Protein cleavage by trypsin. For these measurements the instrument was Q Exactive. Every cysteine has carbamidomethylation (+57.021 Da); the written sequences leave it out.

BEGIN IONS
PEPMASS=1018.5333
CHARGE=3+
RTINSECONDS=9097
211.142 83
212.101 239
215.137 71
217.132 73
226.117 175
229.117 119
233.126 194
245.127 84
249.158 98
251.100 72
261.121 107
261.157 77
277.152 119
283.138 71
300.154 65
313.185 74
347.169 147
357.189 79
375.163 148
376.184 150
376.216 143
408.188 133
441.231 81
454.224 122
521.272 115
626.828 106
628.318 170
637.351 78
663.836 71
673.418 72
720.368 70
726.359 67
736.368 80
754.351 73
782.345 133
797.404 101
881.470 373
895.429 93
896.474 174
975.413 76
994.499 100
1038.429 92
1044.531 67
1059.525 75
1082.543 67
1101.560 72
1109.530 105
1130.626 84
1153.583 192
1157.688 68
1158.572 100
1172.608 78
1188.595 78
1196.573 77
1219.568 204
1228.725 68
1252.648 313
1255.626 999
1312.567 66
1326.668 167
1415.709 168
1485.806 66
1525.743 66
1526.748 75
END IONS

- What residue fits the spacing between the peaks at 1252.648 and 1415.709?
  Gap: 163.061 | Match: tyrosine (Y) | Residue mass: 163.063

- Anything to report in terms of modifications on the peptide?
  None to report.

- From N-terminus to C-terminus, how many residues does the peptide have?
  28 residues in total.

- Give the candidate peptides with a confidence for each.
  LGWPLTEVGEAVYLAQAPGGYPFYLVDK, very likely

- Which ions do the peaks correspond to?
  {"211.142": "internal PL", "212.101": "internal PGG", "215.137": "internal LT", "217.132": "internal PF-CO", "226.117": "internal APG", "229.117": "internal EV", "233.126": "internal YP-CO", "245.127": "internal PF", "249.158": "internal YL-CO", "261.121": "internal YP", "277.152": "internal YL", "283.138": "internal APGG", "300.154": "internal EAV", "313.185": "internal LAQ", "357.189": "b3", "375.163": "internal PGGY", "408.188": "internal YPF", "441.231": "internal PLTE", "521.272": "internal PFYL", "628.318": "y11 2+", "637.351": "y5", "663.836": "y12 2+", "881.470": "y7", "896.474": "b8", "1044.531": "y8", "1082.543": "b10", "1101.560": "y9", "1153.583": "b11", "1158.572": "y10", "1252.648": "b12", "1255.626": "y11", "1326.668": "y12", "1415.709": "b13", "1525.743": "y14", "1526.748": "y14 isotope"}